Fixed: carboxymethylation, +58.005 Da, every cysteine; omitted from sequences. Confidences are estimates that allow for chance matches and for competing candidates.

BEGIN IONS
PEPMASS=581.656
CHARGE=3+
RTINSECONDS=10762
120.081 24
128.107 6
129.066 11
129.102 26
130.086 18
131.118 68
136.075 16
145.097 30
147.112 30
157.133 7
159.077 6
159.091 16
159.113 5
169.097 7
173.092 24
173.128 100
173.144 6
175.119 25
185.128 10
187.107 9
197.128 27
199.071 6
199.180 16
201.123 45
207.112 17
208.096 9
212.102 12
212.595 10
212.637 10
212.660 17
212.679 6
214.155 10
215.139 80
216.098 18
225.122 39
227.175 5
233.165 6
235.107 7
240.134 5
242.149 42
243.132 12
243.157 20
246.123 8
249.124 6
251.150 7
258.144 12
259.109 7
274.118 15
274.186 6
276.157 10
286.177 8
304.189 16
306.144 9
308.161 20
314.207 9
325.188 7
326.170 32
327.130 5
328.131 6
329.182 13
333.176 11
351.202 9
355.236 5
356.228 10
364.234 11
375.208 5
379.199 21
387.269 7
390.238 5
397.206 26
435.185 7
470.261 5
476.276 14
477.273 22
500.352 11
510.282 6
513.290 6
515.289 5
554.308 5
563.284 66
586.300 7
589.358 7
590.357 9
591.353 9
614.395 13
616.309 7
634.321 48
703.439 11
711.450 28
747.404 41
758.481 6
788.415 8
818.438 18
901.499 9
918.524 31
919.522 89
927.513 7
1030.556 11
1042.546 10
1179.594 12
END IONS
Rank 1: SLIIHHDSEPNLLVR (confidence 99%)
Intensity explained: 17% | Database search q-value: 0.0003 | Precursor neutral mass: 1741.946 Da | Termini: one end was not made by the enzyme
Assigned peaks:
173.13,a2
175.12,y1
201.12,b2
274.19,y2
314.21,b3
351.20,b6++
356.23,y6++
387.27,y3
500.35,y4
614.40,y5
711.45,y6
927.51,y8
1042.55,y9
1179.59,y10

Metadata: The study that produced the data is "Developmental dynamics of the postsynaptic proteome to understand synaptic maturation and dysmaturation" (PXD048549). Organisms in this study: Callithrix jacchus and Mus musculus. The study tracks how the protein composition of the postsynaptic density changes during brain development in mice (2 to 12 weeks) and common marmosets (0 to 24 months) using label-free proteomics of purified postsynaptic density fractions. This dataset holds a single marmoset brain run, so it supports no within-dataset comparison. Conditions of this sample: health: normal; time: adult; extract: postsynaptic density fraction. The proteins had been digested by trypsin. Instrument = Q Exactive HF-X; fragmentation = HCD.